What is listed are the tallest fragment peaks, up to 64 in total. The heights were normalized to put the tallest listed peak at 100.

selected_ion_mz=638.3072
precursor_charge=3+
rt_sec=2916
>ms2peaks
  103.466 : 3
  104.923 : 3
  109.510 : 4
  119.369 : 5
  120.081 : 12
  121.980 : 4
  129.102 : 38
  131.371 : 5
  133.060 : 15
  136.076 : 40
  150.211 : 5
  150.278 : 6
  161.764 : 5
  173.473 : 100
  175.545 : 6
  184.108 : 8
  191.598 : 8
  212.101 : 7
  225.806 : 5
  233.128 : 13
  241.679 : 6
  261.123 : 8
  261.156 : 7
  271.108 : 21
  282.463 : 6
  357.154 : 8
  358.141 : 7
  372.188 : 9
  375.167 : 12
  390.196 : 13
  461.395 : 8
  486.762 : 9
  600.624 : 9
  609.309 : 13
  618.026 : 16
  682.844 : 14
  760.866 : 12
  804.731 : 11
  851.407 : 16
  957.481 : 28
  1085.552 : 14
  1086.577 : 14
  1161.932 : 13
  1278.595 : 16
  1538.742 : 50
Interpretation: NPYSSFGATLVRDDEKN (highly likely, 90%)
Modifications: none | Monoisotopic mass: 1911.8963 Da | Precursor mass error: +1.8 ppm | Intensity explained: 38% | Cleavages seen: 7 of 16 | Species: Homo sapiens | Measured neutral mass: 1911.900 Da | Residues the ladder does not order: N1-P2, G7-D14
Identified fragments: 1538.742 = y14, 136.076 = Y immonium, 851.407 = y15++, 133.060 = y1, 682.844 = y12++, 390.196 = y3, 609.309 = y11++, 120.081 = F immonium, 760.866 = y14-H2O++, 375.167 = b3, 372.188 = y3-H2O, 357.154 = b3-H2O, 184.108 = a2, 358.141 = b3-NH3, 261.156 = y2, 212.101 = b2

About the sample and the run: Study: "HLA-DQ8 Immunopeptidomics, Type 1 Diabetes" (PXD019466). Source species: Homo sapiens. Peptides presented by HLA-DQ8 were immunopurified from one EBV-transformed B lymphoblastoid cell line to identify linear, spliced and modified peptides. The design is a single sample split into HPLC fractions, with no comparison between conditions. Conditions of this sample: material: B lymphoblastoid cells (EBV-transformed), HLA-DQ8 immunopurified peptides; extract: anti-HLA-DQ immunoaffinity, acid elution. The experiment did not involve protease digestion of the sample. Which instrument? Orbitrap Fusion.